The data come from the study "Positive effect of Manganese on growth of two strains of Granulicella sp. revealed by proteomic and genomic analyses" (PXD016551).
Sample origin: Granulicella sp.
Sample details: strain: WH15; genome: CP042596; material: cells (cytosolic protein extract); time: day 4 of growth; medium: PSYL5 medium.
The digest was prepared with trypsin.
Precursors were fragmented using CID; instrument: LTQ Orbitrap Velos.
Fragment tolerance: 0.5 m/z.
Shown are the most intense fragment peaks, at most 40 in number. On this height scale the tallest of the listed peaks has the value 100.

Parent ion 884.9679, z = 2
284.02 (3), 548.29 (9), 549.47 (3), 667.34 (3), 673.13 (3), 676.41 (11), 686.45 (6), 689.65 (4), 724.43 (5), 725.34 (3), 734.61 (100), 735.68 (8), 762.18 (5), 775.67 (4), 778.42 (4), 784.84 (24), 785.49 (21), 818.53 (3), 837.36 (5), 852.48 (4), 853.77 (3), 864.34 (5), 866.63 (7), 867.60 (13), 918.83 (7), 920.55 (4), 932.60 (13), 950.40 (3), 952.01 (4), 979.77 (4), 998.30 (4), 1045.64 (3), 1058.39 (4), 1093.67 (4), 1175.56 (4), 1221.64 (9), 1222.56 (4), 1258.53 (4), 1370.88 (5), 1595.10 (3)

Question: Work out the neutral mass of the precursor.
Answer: Subtract 1.00728 from the m/z and multiply the result by 2: 1767.921 Da.

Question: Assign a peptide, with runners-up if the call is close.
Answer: AETPPDLIQQQPYIR
Confidence: firm, 99%
Alternatives: n/a

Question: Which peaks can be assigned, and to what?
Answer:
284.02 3 b3-H2O
548.29 9 y4
549.47 3 y4 M+1
667.34 3 unassigned
673.13 3 unassigned
676.41 11 y5
686.45 6 unassigned
689.65 4 unassigned
724.43 5 b7
725.34 3 b7 M+1
734.61 100 y12^2+
735.68 8 unassigned
762.18 5 unassigned
775.67 4 unassigned
778.42 4 unassigned
784.84 24 y13^2+
785.49 21 unassigned
818.53 3 unassigned
837.36 5 b8
852.48 4 unassigned
853.77 3 unassigned
864.34 5 unassigned
866.63 7 unassigned
867.60 13 unassigned
918.83 7 unassigned
920.55 4 unassigned
932.60 13 y7
950.40 3 unassigned
952.01 4 unassigned
979.77 4 unassigned
998.30 4 unassigned
1045.64 3 y8
1058.39 4 unassigned
1093.67 4 b10
1175.56 4 unassigned
1221.64 9 b11
1222.56 4 b11 M+1
1258.53 4 unassigned
1370.88 5 y11
1595.10 3 b14

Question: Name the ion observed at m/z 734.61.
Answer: m/z 734.61: y12^2+, the last 12 residues (PPDLIQQQPYIR), charge 2+.

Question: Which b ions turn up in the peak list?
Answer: b7, b8, b10, b11 and b14.

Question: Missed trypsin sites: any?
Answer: It has none.